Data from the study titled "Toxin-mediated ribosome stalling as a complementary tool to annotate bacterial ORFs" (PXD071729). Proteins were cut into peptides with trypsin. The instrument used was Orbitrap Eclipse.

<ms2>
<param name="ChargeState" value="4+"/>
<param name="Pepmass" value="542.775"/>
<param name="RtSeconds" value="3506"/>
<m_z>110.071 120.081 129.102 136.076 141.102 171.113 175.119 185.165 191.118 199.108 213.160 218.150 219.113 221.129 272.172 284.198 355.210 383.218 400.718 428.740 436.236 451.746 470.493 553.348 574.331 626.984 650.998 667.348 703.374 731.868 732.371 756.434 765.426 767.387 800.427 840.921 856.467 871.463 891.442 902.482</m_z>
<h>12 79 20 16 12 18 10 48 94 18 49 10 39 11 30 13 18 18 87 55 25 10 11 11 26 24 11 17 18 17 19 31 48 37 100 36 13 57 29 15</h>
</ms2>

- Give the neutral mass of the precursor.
  2167.071 Da, where the mass equals 4 times (m/z − 1.00728).

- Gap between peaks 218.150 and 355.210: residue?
  The difference is 137.060, which corresponds to histidine (H), residue mass 137.059.

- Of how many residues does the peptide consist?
  20 residues long.

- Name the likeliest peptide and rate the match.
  {"AFAPTFAESSEKHPDVVHAK": "99%"}

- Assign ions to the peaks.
  a2 (191.12), imm(F) (120.08), y7 (765.43), b2 (219.11), y14++ (767.39), y15++ (840.92), y16++ (891.44), y17+++ (626.98), y1-H2O (129.10), y13++ isotope (732.37), y3 (355.21), PT internal (199.11), y7++ (383.22), PT-CO internal (171.11), y12++ (667.35), y13++ (731.87), y8 (902.48), imm(H) (110.07), y17++++ (470.49), y5 (553.35), y2 (218.15), y8++ (451.75)
Probably co-isolated: VLAPESLAQR (2+, m/z 542.31): y1 (175.12), b2 (213.16), b3 (284.20), y5 (574.33), y6 (703.37), y7 (800.43), y8 (871.46)